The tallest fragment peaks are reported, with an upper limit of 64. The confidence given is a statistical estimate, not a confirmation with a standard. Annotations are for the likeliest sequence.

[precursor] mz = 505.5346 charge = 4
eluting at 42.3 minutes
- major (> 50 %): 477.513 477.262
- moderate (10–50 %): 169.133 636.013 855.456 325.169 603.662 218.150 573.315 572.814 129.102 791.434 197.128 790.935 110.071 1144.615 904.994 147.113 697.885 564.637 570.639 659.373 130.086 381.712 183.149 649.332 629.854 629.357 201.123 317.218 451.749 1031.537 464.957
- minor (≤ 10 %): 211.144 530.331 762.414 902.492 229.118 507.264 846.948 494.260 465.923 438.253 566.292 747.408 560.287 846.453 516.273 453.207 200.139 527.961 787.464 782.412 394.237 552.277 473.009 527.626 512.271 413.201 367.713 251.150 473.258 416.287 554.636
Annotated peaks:
| m/z | ion |
|---|---|
| 110.07 | H immonium |
| 129.10 | y1-H2O |
| 130.09 | y1-NH3 |
| 147.11 | y1 |
| 169.13 | internal PV-CO |
| 183.15 | a2 |
| 197.13 | internal PV |
| 200.14 | y2-H2O |
| 201.12 | y2-NH3 |
| 211.14 | b2 |
| 218.15 | y2 |
| 229.12 | internal VE |
| 251.15 | internal HI |
| 317.22 | y3 |
| 381.71 | b7++ |
| 394.24 | y7++ |
| 413.20 | internal PVES |
| 416.29 | y4 |
| 438.25 | b8++ |
| 451.75 | y8++ |
| 453.21 | internal ESVH |
| 477.26 | y17++++ |
| 477.51 | y17++++ isotope |
| 507.26 | y9-H2O++ |
| 512.27 | internal PVESV |
| 516.27 | y9++ |
| 527.63 | y14+++ |
| 527.96 | y14+++ isotope |
| 530.33 | y5 |
| 570.64 | y15+++ |
| 572.81 | y10++ |
| 573.32 | y10++ isotope |
| 603.66 | y16+++ |
| 629.36 | y11++ |
| 629.85 | y11++ isotope |
| 636.01 | y17+++ |
| 649.33 | internal PVESVH |
| 659.37 | y6 |
| 697.89 | y12++ |
| 762.41 | b7 |
| 787.46 | y7 |
| 790.94 | y14++ |
| 791.43 | y14++ isotope |
| 846.45 | y15-H2O++ |
| 846.95 | y15-NH3++ |
| 855.46 | y15++ |
| 902.49 | y8 |
| 904.99 | y16++ |
| 1031.54 | y9 |
| 1144.62 | y10 |
Sequence: LPVESVHILEDKENVVAK (99%)
Modified residues: none
Formula: C90H151N23O29
From protein: Mitotic checkpoint serine/threonine-protein kinase BUB1 (BUB1, O43683)
Protein positions: 614-631
Organism: Homo sapiens
Neutral mass: 2018.109 Da

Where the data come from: Organism(s): Homo sapiens. The digest was prepared with trypsin. Note that fragmentation was by HCD.